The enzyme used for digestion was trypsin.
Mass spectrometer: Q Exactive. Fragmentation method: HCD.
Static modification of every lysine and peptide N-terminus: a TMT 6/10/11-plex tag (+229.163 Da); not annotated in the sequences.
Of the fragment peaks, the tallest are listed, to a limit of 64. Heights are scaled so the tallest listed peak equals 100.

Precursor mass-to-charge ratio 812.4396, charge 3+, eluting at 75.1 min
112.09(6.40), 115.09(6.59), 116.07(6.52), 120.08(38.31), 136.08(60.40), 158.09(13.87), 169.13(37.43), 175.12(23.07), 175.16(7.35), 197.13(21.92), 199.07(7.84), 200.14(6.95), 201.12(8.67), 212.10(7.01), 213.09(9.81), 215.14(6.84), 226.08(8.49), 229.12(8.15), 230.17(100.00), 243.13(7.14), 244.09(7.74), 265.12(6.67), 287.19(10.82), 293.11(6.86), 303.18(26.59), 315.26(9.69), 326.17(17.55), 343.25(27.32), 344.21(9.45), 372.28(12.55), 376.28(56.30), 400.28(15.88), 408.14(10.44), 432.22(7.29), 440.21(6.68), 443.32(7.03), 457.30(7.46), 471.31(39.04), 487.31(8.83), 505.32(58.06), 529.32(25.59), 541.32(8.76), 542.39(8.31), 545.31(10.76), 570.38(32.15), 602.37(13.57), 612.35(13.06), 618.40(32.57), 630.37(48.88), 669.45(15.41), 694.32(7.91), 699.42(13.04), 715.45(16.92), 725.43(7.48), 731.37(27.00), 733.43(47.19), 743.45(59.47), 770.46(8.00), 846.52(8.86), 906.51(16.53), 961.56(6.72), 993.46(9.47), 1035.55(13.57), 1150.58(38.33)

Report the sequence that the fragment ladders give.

The precursor appears at m/z 812.4396 with charge 3+; its neutral mass is 2434.297 Da.

y ions in order from the C-terminus, measured from water plus a proton (19.018):
y1 376.28: +357.26 = K(+229.16)
y2 505.32: +129.04 = E
y3 618.40: +113.08 = L/I
y4 733.43: +115.03 = D
y5 846.52: +113.09 = L/I
End of the y ladder to MH+: 1588.78 = residues left unassigned

b series, read from the N-terminus, starting from a proton (1.007):
b1 287.19: +286.18 = G with the terminal +229.16
b2 400.28: +113.09 = L/I
b3 529.32: +129.04 = E
b4 630.37: +101.05 = T
b5 743.45: +113.08 = L/I
b6 906.51: +163.06 = Y
b7 1035.55: +129.04 = E
b8 1150.58: +115.03 = D

From b 1150.58, y 846.52 and the neutral mass: 439.21 = residues left unassigned

Together the steps give GLETLYED<gap 439.21>LDLEK, with each open stretch written as its mass. L = Leu or Ile.

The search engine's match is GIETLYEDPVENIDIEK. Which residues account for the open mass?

The gap of 439.21 is PVEN, calculated 439.207.
Whole peptide: calculated 2434.288 Da, measured 2434.297.

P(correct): 99%
Marked peaks:
- imm(Y), 136.08
- internal-PV-CO, 169.13
- internal-PV, 197.13
- internal-VE-CO, 201.12
- internal-DP, 213.09
- internal-TL, 215.14
- internal-EN-H2O, 226.08
- internal-VE, 229.12
- cleaved tag, 230.17
- internal-IE, 243.13
- internal-EN, 244.09
- internal-YE-CO, 265.12
- b1, 287.19
- internal-YE, 293.11
- internal-PVE, 326.17
- a2, 372.28
- y1, 376.28
- b2, 400.28
- internal-YED, 408.14
- internal-PVEN, 440.21
- y2-H2O, 487.31
- y2, 505.32
- b3, 529.32
- y7(2+), 545.31
- a4, 602.37
- b4-H2O, 612.35
- y3, 618.40
- b4, 630.37
- a5, 715.45
- b5-H2O, 725.43
- y4, 733.43
- b5, 743.45
- y5, 846.52
- b6, 906.51
- b7, 1035.55
- b8, 1150.58